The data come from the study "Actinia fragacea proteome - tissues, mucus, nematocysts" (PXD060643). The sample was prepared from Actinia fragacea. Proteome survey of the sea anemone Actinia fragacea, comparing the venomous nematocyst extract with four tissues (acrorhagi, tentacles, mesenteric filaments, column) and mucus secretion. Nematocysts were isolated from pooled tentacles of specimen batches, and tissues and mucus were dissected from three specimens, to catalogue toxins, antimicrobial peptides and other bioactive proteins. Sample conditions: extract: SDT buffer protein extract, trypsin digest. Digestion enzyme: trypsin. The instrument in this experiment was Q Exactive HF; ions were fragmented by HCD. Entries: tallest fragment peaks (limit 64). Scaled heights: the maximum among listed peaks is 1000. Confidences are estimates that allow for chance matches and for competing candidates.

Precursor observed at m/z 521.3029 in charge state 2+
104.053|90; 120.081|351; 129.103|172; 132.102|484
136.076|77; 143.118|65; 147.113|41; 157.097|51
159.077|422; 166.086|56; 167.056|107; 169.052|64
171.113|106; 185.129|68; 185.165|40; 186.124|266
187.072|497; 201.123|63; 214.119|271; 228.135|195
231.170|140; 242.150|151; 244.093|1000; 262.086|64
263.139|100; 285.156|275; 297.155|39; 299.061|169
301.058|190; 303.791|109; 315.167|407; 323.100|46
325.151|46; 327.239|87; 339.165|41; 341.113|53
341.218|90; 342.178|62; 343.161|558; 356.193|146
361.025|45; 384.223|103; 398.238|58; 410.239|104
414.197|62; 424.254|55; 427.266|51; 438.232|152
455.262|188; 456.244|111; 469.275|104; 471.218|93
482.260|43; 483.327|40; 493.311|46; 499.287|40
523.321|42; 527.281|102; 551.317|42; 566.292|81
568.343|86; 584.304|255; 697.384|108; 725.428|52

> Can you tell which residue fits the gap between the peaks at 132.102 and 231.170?
Difference 99.068, in line with valine (V) (residue mass 99.068).

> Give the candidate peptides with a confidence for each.
1) DAGVIAGINVL | very high, 99%

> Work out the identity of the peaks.
132.102 y1; 231.170 y2; 187.072 b2; 244.093 b3; 343.161 b4; 456.244 b5; 527.281 b6; 584.304 b7; 697.384 b8; 325.151 b4-H2O; 438.232 b5-H2O; 566.292 b7-H2O; 159.077 a2; 315.167 a4; 499.287 a6; 129.103 int GV-CO; 143.118 int GI-CO; 157.097 int GV; 171.113 int GI; 185.129 int IA; 186.124 int NV-CO; 214.119 int NV; 228.135 int IN; 242.150 int IAG; 285.156 int GIN; 341.218 int AGVI; 356.193 int AGIN; 384.223 int GINV